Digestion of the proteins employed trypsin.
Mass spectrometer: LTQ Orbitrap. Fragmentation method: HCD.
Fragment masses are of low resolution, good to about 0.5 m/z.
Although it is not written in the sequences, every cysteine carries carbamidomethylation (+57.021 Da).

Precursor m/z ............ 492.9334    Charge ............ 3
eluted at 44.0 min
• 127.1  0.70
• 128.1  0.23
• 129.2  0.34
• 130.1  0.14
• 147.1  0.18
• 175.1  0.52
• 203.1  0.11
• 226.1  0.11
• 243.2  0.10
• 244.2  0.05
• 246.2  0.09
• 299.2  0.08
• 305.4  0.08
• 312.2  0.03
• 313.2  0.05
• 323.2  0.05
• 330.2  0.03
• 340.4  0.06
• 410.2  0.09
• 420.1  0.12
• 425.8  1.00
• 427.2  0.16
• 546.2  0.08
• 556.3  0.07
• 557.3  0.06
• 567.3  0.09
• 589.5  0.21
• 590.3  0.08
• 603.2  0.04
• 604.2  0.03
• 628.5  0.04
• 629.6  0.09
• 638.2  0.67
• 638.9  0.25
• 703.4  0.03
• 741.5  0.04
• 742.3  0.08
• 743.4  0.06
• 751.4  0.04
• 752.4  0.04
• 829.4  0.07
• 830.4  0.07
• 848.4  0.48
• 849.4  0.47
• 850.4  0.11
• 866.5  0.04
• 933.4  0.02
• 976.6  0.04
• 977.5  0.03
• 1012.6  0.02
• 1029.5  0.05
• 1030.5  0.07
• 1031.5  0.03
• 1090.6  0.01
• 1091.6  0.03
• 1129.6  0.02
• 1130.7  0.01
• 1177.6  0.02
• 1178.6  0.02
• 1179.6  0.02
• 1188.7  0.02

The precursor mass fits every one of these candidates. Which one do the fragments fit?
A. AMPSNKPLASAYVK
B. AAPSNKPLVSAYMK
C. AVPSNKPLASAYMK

Best fit: A

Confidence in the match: 99%
Assignments: 147.1: y1+, 246.2: y2+, 567.3: y5+, 751.4: y7+, 848.4: y8+, 976.6: y9+, 1090.6: y10+, 546.2: y10++, 1177.6: y11+, 589.5: y11++, 425.8: y12+++, 703.4: y13++, 203.1: b2+, 129.2: y1-H2O+, 175.1: a2+, 638.2: y12++ or y6+, 977.5: y9+ isotope, 1178.6: y11+ isotope